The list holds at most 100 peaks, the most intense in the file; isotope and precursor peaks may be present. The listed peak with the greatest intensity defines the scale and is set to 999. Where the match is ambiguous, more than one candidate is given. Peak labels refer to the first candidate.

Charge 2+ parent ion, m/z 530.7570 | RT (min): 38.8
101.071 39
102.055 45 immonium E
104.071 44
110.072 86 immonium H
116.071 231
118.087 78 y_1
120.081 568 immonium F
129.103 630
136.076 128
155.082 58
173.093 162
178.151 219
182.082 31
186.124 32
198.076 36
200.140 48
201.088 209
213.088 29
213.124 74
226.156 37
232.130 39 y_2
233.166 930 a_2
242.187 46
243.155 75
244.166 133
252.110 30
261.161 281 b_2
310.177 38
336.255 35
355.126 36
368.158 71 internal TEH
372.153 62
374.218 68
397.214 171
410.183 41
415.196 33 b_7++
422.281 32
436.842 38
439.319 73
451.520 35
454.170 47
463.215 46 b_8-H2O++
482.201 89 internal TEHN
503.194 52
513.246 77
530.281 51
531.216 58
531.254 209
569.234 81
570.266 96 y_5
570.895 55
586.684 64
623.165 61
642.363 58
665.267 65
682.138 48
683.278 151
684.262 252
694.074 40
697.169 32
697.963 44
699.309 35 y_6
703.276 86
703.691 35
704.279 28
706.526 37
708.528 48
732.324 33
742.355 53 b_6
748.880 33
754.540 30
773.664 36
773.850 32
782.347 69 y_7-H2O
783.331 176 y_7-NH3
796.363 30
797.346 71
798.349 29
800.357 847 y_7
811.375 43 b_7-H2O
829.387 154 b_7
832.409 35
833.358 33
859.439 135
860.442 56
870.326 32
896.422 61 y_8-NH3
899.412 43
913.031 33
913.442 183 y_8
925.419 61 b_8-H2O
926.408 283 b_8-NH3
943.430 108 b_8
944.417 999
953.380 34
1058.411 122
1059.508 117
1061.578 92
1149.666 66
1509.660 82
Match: FLTEHNSNV (prob. 0.99)
Calculated mass: 1059.4985 Da
Precursor mass error: +0.9 ppm
Order taken from the database: H5-N6

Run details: The origin of the sample is Homo sapiens. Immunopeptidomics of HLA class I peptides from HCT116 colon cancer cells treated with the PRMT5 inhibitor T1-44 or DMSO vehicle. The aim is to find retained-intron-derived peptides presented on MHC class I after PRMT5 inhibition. The sample: strain: HCT116; material: colon cancer cells. Peptides analyzed as is, no protease digest. The instrument in this experiment was Orbitrap Fusion Lumos.